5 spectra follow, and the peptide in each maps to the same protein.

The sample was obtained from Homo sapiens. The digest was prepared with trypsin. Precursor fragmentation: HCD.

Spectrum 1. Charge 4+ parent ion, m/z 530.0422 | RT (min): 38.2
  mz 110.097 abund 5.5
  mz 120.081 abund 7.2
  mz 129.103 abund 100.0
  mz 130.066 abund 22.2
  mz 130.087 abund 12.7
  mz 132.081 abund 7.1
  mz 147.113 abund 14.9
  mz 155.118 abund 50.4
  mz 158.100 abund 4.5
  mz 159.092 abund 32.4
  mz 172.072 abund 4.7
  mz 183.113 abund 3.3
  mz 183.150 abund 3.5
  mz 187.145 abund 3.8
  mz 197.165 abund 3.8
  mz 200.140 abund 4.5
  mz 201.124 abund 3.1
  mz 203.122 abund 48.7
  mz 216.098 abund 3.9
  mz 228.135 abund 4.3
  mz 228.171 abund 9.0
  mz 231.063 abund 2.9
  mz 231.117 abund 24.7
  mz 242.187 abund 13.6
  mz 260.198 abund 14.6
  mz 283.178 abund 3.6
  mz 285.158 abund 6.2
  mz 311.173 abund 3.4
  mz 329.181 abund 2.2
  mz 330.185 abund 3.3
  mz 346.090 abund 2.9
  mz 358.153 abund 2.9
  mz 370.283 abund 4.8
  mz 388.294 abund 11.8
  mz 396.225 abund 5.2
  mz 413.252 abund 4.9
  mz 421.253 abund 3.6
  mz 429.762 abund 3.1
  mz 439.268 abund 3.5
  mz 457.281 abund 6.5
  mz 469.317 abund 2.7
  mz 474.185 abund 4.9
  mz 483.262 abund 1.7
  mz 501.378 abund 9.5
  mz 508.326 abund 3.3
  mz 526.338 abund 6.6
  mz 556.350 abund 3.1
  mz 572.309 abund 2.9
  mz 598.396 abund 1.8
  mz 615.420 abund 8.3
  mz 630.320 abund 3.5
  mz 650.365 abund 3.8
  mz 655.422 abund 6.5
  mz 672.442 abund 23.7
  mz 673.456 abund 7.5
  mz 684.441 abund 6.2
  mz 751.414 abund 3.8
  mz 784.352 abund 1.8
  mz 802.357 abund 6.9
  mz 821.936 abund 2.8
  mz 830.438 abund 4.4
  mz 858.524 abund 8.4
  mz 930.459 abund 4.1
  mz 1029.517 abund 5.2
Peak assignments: 147.113 y1 +K; 260.198 y2 +I; 388.294 y3 +K; 501.378 y4 +I; 615.420 y5 +N; 672.442 y6 +G; 858.524 y7 +W; 429.762 y7^2; 830.438 y15^2; 231.117 b2 +VM; 330.185 b3 +V; 630.320 b12^2; 129.103 y1-H2O; 130.087 y1-NH3; 242.187 y2-H2O; 370.283 y3-H2O; 598.396 y5-NH3; 655.422 y6-NH3; 421.253 y7-NH3^2; 203.122 a2; 216.098 int(GGT); 285.158 int(GNI); 329.181 int(GGTL); 346.090 int(DDD); 358.153 int(WGN); 413.252 int(GNIK); 469.317 int(NIKI); 474.185 int(KDDD); 159.092 imm(W)
ID: VMVKGGTLKDDDWGNIKIK
Reliability: very strong, 99%

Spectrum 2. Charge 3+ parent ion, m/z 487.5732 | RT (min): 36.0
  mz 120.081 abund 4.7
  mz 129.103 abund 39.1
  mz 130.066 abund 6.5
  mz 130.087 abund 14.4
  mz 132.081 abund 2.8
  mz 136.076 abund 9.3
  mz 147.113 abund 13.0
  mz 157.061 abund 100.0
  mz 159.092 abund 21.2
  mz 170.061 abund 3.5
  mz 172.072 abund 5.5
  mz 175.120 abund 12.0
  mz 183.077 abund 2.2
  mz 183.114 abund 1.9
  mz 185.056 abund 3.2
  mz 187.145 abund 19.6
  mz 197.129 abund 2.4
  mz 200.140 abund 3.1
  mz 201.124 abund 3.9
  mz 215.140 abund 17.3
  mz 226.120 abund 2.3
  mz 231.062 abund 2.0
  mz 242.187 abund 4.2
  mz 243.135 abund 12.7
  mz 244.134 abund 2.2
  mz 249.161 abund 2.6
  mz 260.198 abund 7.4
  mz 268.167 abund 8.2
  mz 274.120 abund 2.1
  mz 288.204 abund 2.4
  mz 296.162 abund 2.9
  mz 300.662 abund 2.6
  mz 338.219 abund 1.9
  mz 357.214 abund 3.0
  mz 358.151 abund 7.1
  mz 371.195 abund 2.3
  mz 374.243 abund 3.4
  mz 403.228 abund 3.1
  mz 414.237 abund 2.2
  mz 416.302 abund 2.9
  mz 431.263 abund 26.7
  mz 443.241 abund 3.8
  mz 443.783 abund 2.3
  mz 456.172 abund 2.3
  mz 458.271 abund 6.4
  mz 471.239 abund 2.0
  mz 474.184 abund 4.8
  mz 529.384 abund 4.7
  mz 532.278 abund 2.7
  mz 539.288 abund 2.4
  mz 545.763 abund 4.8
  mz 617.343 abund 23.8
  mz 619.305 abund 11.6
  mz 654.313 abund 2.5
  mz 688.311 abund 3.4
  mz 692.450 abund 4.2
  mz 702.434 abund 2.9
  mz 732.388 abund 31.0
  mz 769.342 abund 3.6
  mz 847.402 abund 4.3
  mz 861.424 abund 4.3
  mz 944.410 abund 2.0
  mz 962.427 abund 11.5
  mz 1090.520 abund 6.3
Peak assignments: 147.113 y1 +K; 260.198 y2 +I; 374.243 y3 +N; 431.263 y4 +G; 617.343 y5 +W; 847.402 y7 +DD; 962.427 y8 +D; 1090.520 y9 +K; 545.763 y9^2; 157.061 b2 +(+42.01)-GG; 371.195 b4 +TL; 129.103 y1-H2O; 130.087 y1-NH3; 242.187 y2-H2O; 357.214 y3-NH3; 414.237 y4-NH3; 300.662 y5-NH3^2; 944.410 y8-H2O; 172.072 int(GN); 187.145 int(TL-CO); 197.129 int(TL-H2O); 215.140 int(TL); 231.062 int(DD); 358.151 int(WGN); 471.239 int(WGNI); 474.184 int(KDDD); 159.092 imm(W)
ID: (+42.01)-GGTLKDDDWGNIK
Reliability: very strong, 99%

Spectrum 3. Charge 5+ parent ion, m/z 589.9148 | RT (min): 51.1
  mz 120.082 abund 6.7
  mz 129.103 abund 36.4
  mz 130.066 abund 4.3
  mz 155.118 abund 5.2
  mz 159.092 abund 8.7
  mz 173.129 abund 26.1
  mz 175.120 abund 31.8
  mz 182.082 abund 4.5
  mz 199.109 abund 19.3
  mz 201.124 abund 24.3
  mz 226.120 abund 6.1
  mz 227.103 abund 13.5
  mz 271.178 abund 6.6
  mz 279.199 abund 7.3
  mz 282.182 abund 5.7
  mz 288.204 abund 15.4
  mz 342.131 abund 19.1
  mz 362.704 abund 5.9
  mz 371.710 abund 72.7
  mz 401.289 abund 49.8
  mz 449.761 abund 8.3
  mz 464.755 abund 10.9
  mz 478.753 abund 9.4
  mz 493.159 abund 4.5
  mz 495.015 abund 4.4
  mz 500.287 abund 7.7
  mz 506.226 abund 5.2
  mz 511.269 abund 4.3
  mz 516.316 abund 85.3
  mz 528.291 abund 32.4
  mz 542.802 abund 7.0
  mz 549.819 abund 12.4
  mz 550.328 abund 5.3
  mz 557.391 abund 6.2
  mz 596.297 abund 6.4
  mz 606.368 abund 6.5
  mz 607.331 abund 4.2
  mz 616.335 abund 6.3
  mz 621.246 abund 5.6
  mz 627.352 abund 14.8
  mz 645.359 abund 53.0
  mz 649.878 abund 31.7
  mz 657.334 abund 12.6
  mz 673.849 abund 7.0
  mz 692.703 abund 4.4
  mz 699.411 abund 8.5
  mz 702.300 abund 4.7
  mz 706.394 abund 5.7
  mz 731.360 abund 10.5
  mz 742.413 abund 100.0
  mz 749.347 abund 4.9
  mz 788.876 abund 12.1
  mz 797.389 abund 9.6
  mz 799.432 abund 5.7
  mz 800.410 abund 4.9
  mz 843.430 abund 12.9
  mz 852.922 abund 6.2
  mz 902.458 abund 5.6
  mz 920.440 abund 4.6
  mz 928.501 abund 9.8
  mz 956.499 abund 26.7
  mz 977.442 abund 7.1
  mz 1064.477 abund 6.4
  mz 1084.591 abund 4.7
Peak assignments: 175.120 y1 +R; 288.204 y2 +L; 401.289 y3 +I; 516.316 y4 +D; 645.359 y5 +E; 742.413 y6 +P; 371.710 y6^2; 528.291 b4; 657.334 b5 +E; 956.499 b7 +WI; 478.753 b7^2; 1084.591 b8 +K; 542.802 b8^2; 616.335 b9^2 +F; 673.849 b10^2 +D; 731.360 b11^2 +D; 788.876 b12^2 +D; 852.922 b13^2 +K; 902.458 b14^2 +V; 271.178 y2-NH3; 627.352 y5-H2O; 362.704 y6-H2O^2; 511.269 b4-NH3; 607.331 b9-H2O^2; 928.501 a7; 173.129 int(SI-CO); 199.109 int(TP); 201.124 int(SI); 227.103 int(PE); 342.131 int(PED); 493.159 int(FDDD); 506.226 int(KFDD); 120.082 imm(F); 159.092 imm(W)
ID: RKQDEWIKFDDDKVSIVTPEDILR
Reliability: very strong, 98%

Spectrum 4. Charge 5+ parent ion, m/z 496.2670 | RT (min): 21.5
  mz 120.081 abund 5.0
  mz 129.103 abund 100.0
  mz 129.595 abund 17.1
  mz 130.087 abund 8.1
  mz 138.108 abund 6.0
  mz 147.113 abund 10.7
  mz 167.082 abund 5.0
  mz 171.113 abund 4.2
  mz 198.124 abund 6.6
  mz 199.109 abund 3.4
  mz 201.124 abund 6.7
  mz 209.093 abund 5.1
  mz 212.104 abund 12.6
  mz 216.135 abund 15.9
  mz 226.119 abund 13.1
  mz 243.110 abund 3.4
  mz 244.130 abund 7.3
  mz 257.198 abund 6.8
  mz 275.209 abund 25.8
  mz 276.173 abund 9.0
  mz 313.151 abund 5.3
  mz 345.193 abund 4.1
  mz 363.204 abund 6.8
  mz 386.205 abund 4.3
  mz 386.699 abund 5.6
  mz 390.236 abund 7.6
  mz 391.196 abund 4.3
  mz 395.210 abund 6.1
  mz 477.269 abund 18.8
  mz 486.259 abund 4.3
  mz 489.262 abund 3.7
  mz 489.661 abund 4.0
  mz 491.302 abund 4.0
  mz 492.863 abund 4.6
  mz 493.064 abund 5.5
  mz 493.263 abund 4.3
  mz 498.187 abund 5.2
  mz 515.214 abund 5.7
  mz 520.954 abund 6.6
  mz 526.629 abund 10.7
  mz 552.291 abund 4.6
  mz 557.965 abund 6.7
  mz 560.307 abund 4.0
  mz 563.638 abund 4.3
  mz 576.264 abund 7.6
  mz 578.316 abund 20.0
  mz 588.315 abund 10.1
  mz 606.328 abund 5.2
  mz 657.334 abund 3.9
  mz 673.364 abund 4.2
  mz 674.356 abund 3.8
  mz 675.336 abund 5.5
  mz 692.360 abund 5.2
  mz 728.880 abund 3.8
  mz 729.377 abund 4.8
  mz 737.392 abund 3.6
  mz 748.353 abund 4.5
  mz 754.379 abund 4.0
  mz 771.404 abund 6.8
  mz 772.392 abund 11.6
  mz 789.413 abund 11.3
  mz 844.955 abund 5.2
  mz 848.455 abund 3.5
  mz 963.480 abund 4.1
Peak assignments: 147.113 y1 +K; 275.209 y2 +K; 138.108 y2^2; 390.236 y3 +D; 477.269 y4 +S; 578.316 y5 +T; 692.360 y6 +N; 789.413 y7 +P; 395.210 y7^2; 216.135 b2 +SK; 363.204 b3 +F; 491.302 b4 +K; 606.328 b5 +D; 848.455 b7 +LE; 963.480 b8 +D; 520.954 b13^3; 844.955 b14^2 +Q; 563.638 b14^3; 129.103 y1-H2O; 130.087 y1-NH3; 257.198 y2-H2O; 129.595 y2-NH3^2; 560.307 y5-H2O; 674.356 y6-H2O; 675.336 y6-NH3; 771.404 y7-H2O; 772.392 y7-NH3; 386.205 y7-H2O^2; 386.699 y7-NH3^2; 198.124 b2-H2O; 199.109 b2-NH3; 345.193 b3-H2O; 588.315 b5-H2O; 492.863 precursor-NH3^5; 212.104 int(PN); 226.119 int(QP); 243.110 int(NQ); 244.130 int(KD); 276.173 int(KF); 313.151 int(PNT); 391.196 int(FKD); 486.259 int(KDLE); 515.214 int(PNTSD); 120.081 imm(F); 493.064 precursor-NH3^5 M+1; 493.263 precursor-NH3^5 M+2
ID: SKFKDLEDKKVNQQPNTSDKK
Reliability: very strong, 99%

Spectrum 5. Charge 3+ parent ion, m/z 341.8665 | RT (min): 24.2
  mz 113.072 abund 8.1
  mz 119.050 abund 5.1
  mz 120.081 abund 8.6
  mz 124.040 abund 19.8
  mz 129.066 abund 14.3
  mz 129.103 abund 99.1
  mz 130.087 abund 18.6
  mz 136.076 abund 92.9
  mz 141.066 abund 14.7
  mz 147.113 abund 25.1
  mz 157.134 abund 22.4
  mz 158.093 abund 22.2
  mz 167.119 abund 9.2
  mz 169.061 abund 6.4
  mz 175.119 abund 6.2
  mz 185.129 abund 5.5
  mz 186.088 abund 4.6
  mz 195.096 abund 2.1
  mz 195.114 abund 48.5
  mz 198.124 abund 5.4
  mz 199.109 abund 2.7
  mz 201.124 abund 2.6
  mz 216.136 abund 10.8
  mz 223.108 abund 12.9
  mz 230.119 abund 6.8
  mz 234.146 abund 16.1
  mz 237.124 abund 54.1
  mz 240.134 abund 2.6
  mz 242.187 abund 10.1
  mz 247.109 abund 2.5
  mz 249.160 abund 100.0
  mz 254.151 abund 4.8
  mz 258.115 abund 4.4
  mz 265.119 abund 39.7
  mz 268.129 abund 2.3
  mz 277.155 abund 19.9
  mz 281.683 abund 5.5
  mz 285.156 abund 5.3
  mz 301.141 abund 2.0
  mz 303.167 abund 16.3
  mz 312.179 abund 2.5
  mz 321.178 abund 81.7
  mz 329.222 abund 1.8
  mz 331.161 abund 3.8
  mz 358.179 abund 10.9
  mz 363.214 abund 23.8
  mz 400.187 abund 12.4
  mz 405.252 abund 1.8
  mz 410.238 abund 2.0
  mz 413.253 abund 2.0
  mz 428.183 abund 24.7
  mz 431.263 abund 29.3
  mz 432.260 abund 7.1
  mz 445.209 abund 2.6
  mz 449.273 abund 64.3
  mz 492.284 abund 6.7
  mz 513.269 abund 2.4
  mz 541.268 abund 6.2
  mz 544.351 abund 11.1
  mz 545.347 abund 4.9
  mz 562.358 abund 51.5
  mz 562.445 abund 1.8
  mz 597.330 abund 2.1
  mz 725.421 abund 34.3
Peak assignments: 147.113 y1 +K; 234.146 y2 +S; 321.178 y3 +S; 449.273 y4 +K; 562.358 y5 +I; 281.683 y5^2; 725.421 y6 +Y; 363.214 y6^2; 186.088 b2 +NA; 129.103 y1-H2O; 130.087 y1-NH3; 216.136 y2-H2O; 303.167 y3-H2O; 431.263 y4-H2O; 544.351 y5-H2O; 169.061 b2-NH3; 445.209 b4-NH3; 158.093 a2; 157.134 int(AL-CO); 185.129 int(AL); 242.187 int(IK); 249.160 int(LY-CO); 277.155 int(LY); 329.222 int(IKS); 405.252 int(YIK); 492.284 int(YIKS); 136.076 imm(Y)
ID: NALYIKSSK
Reliability: very strong, 99%

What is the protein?
Ubiquitin carboxyl-terminal hydrolase 14 (USP14, P54578).

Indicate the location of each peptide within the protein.
VMVKGGTLKDDDWGNIKIK (46-64), GGTLKDDDWGNIK (50-62), NALYIKSSK (308-316), SKFKDLEDKKVNQQPNTSDKK (372-392), RKQDEWIKFDDDKVSIVTPEDILR (442-465).

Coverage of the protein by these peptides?
73 of the 494 residues, or 15%.